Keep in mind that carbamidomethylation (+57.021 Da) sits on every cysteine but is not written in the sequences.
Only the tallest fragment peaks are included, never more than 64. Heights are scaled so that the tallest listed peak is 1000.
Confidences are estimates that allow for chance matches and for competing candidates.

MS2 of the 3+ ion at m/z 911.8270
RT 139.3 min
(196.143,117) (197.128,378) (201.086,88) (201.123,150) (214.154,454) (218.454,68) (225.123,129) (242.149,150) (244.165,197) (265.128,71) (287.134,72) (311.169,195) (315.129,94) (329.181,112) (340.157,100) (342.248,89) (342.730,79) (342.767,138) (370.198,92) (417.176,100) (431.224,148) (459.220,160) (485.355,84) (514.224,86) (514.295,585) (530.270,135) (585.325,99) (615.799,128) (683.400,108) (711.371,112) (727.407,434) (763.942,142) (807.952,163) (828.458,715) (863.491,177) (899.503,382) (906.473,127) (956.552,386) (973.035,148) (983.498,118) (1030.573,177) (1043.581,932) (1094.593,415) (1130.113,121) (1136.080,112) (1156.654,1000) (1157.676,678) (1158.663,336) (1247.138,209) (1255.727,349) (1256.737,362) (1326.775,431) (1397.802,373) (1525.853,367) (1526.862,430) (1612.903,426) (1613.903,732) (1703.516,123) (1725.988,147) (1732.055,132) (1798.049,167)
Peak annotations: int. AE at 201.086, int. LS at 201.123, a2 at 214.154, b2-NH3 at 225.123, b2 at 242.149, y2-NH3 at 287.134, b3-H2O at 311.169, int. AEN at 315.129, b3 at 329.181, b4-NH3 at 459.220, y4 at 514.295, b5-NH3 at 530.270, y5 at 585.325, y7 at 727.407, y8 at 828.458, y18++ at 863.491, y9 at 956.552, y10 at 1043.581, y11 at 1156.654, y12 at 1255.727, y12 isotope at 1256.737, y13 at 1326.775, y14 at 1397.802, y16 at 1525.853, y16 isotope at 1526.862, y17 at 1612.903, y17 isotope at 1613.903, y18 at 1725.988
Likeliest peptide: QLSFAENFALSGAAAVISKTAAAPIER
Match probability: 98%
Molecular formula: C122H197N33O38
Calculated mass: 2732.4497 Da
Precursor error: +3.5 ppm
Cleavages seen: 15 of 26
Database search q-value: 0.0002
Protein: ADP/ATP translocase (MEDL_43957, A0A8S3TBB4)
Location: 28-54
Species: Mytilus edulis
Observed mass: 2732.459 Da
Residues the ladder does not order: Q1-L2, F4-A9, G12-A13, P24-R27

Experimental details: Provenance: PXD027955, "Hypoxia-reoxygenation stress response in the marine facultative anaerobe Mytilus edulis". The sample was obtained from Mytilus edulis. The sample: material: digestive gland mitochondria; extract: phosphoprotein enrichment; treatment: hypoxia-reoxygenation (10 min anoxia, 15 min reoxygenation). Enzyme: trypsin. Which instrument? Q Exactive.